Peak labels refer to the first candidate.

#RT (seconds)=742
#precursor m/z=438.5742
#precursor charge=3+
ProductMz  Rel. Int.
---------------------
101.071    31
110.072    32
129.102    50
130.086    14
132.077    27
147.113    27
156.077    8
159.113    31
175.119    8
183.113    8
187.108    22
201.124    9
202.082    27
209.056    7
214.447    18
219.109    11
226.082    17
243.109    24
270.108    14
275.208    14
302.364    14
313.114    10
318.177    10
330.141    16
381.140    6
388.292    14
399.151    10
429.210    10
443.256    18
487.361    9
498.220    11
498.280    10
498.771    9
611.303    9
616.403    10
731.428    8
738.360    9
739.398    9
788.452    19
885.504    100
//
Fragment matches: 147.113 y1, 275.208 y2, 388.292 y3, 487.361 y4, 616.403 y5, 731.428 y6, 788.452 y7, 885.504 y8, 443.256 y8++, 187.108 b2, 429.210 b4, 129.102 y1-H2O, 130.086 y1-NH3, 498.280 y9-H2O++, 498.771 y9-NH3++, 159.113 a2, 202.082 int SN, 243.109 int NQ, 270.108 int PGD, 330.141 int SNQ, 399.151 int PGDE, 498.220 int PGDEV, 611.303 int PGDEVL, 101.071 immonium Q
Top candidate: VSNQPGDEVLKK (99%)
Modifications: none
Mass error: +1.6 ppm
Matched intensity: 71%
Backbone bonds with an ion: 9 of 11
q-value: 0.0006
Protein: Sel1 repeat family protein (JBJ86_03240, A0AAN5PG60)
Protein positions: 24-35

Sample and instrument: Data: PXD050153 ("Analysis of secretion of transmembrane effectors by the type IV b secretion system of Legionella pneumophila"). This one is from Legionella pneumophila. The protein sample was treated with trypsin for digestion. Acquisition details: instrument Q Exactive, fragmentation HCD.